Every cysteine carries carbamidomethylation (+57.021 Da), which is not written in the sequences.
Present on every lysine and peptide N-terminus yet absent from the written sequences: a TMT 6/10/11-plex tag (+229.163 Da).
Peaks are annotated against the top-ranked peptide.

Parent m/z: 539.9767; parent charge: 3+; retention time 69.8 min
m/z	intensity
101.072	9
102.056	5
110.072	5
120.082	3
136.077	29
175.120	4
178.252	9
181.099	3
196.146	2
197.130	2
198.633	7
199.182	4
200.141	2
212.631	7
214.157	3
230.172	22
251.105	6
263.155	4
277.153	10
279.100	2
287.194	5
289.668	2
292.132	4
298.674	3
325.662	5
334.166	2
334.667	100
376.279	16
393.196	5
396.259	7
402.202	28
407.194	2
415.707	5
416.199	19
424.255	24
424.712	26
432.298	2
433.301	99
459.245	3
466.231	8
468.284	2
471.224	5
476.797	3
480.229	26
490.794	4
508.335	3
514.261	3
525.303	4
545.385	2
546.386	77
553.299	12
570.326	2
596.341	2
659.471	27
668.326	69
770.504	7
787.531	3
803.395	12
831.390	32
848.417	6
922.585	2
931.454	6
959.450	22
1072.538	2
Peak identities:
376.279,y1 +K
433.301,y2 +G
546.386,y3 +I
659.471,y4 +I
787.531,y5 +Q
287.194,b1 +G
424.255,b2 +H
212.631,b2++
553.299,b3 +E
277.153,b3++
668.326,b4 +D
334.667,b4++
831.390,b5 +Y
416.199,b5++
959.450,b6 +Q
480.229,b6++
1072.538,b7 +I
770.504,y5-NH3
325.662,b4-H2O++
407.194,b5-H2O++
471.224,b6-H2O++
396.259,a2
525.303,a3
803.395,a5
931.454,a6
251.105,internal DY-CO
279.100,internal DY
292.132,internal YQ
101.072,Imm-Q
102.056,Imm-E
110.072,Imm-H
136.077,Imm-Y
230.172,intact tag
Sequence: GHEDYQIIGK (99%)
PTMs: only the fixed ones | Formula: C67[13C]8H118N16[15N]2O21 | Precursor error: +9.5 ppm | Protein match: UDP-N-acetylmuramoyl-L-alanyl-D-glutamate--2,6-diaminopimelate ligase (murE, B8FT61) | Organism: Desulfitobacterium hafniense | Neutral mass: 1616.908 Da | Order not shown by the fragments: none

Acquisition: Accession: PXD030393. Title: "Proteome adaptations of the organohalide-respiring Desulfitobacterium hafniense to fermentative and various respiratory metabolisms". The biological source of the sample is Desulfitobacterium hafniense DCB-2. Enzyme: trypsin. Fragmentation was carried out by HCD, with Orbitrap Fusion Lumos as the instrument.